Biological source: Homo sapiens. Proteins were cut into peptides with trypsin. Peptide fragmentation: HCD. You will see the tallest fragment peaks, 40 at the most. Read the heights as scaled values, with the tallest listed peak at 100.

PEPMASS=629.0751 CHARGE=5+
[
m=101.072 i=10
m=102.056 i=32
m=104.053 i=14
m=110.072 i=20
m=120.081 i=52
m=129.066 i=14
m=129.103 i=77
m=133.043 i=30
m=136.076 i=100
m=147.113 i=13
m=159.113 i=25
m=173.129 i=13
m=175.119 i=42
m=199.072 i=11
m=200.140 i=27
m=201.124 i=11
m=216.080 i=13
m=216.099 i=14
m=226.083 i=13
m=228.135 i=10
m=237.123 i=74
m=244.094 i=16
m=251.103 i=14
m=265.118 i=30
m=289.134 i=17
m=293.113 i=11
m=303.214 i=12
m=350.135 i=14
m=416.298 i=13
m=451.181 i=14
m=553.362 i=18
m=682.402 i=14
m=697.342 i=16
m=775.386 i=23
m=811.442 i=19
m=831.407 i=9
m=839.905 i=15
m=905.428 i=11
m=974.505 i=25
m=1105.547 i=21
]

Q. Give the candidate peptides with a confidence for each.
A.
- TYADYESVNEC(+57.02)MEGVC(+57.02)KMYEEHLKR | 99%

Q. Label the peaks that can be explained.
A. imm(Y) 136.076, a2+ 237.123, y1+ 175.119, imm(E) 102.056, imm(C(cam)) 133.043, b2+ 265.118, y3-NH3++ 200.140, y7+ 974.505, y12++ 775.386, y8+ 1105.547, imm(H) 110.072, y6+ 811.442, y4+ 553.362, int C(+57.02)K 289.134, int NE 244.094, y10++ 697.342, y13++ 839.905, b4+ 451.181, int YAD 350.135, int NE-CO 216.099, y5+ 682.402, imm(M) 104.053, int NE-H2O 226.083, y3+ 416.298, y2+ 303.214, int YE 293.113, y14++ 905.428, y5+++ 228.135